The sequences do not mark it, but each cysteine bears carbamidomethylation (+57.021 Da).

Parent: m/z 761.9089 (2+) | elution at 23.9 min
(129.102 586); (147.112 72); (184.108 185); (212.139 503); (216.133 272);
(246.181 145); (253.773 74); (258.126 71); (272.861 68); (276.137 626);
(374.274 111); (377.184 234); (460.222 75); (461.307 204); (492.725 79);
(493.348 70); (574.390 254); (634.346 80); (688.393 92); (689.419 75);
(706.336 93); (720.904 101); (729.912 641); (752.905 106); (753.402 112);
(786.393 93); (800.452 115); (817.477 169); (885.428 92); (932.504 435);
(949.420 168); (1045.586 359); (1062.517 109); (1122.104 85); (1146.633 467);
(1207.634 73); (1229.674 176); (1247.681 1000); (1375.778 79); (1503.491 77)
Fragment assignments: 147.112 y1, 246.181 y2, 374.274 y3, 461.307 y4, 574.390 y5, 689.419 y6, 817.477 y7, 932.504 y8, 1045.586 y9, 1146.633 y10, 1247.681 y11, 1375.778 y12, 688.393 y12++, 276.137 b2, 377.184 b3, 706.336 b6, 949.420 b8, 1062.517 b9, 129.102 y1-H2O, 800.452 y7-NH3, 1229.674 y11-H2O, 212.139 b2-CH4SO, 258.126 b2-H2O, 460.222 b4-H2O, 885.428 b8-CH4SO, 729.912 prec-CH4SO++, 752.905 prec-H2O++, 753.402 prec-NH3++, 216.133 internal-SK
Likeliest peptide: M(+15.99)KTTIDQDISKVK, very strong, 99%
Mods: oxidation on M1; Elemental formula: C64H115N17O23S; Theoretical neutral mass: 1521.8072 Da; Precursor mass error: -2.6 ppm; Share of listed intensity explained: 88%; Bonds covered: 12 of 12; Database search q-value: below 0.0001

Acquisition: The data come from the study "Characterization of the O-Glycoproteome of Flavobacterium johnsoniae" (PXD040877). The sample was obtained from Flavobacterium johnsoniae UW101. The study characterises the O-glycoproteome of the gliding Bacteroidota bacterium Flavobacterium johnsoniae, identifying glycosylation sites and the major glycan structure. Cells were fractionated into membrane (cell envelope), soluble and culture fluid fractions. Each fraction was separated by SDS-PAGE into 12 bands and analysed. Sample conditions: strain: UW101; extract: SDS-PAGE gel bands, trypsin digest. Protein digestion was performed with trypsin. For these measurements the instrument was Orbitrap Fusion Lumos.